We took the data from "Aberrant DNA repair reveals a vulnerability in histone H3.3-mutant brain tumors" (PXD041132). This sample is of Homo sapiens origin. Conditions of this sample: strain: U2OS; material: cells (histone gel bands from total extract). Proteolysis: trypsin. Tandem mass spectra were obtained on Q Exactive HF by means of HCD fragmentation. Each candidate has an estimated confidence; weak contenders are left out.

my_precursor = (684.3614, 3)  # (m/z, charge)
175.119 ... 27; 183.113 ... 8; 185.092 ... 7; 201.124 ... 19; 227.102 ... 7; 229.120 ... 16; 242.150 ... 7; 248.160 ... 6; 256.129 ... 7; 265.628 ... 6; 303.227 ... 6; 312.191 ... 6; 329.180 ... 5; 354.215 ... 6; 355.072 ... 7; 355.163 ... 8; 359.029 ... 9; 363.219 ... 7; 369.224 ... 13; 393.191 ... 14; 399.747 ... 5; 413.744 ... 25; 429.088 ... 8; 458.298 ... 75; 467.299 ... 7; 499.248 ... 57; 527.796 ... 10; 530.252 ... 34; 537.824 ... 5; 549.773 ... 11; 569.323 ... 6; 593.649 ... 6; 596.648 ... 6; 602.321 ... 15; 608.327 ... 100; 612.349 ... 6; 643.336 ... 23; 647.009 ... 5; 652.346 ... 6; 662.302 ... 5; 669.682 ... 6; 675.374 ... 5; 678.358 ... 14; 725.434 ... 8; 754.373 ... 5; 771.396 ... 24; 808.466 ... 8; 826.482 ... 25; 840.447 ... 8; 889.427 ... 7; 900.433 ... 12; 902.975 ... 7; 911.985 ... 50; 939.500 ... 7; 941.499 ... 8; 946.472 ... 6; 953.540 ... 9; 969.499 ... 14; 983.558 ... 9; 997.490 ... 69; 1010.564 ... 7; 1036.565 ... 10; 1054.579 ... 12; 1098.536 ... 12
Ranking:
* IDPTREKLTPEQLHSMR | almost certain
Mods: none | Formula: C87H147N27O28S | Precursor mass error: -0.3 ppm | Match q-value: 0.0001 | Protein's organism: Homo sapiens
Labelled peaks:
m/z 175.119: y1
m/z 201.124: a2
m/z 227.102: int PE
m/z 229.120: b2
m/z 242.150: int QL
m/z 265.628: y4++
m/z 312.191: int LTP
m/z 355.163: int PEQ
m/z 393.191: y3
m/z 499.248: y8++
m/z 527.796: b9++
m/z 530.252: y4
m/z 549.773: y9++
m/z 608.327: y15+++
m/z 612.349: int PTREK
m/z 643.336: y5
m/z 678.358: precursor-H2O+++
m/z 725.434: int PTREKL
m/z 754.373: y6-NH3
m/z 771.396: y6
m/z 840.447: b7
m/z 900.433: y7
m/z 902.975: y15-H2O++
m/z 911.985: y15++
m/z 953.540: b8
m/z 969.499: y16++
m/z 997.490: y8
m/z 1036.565: b9-H2O
m/z 1054.579: b9
m/z 1098.536: y9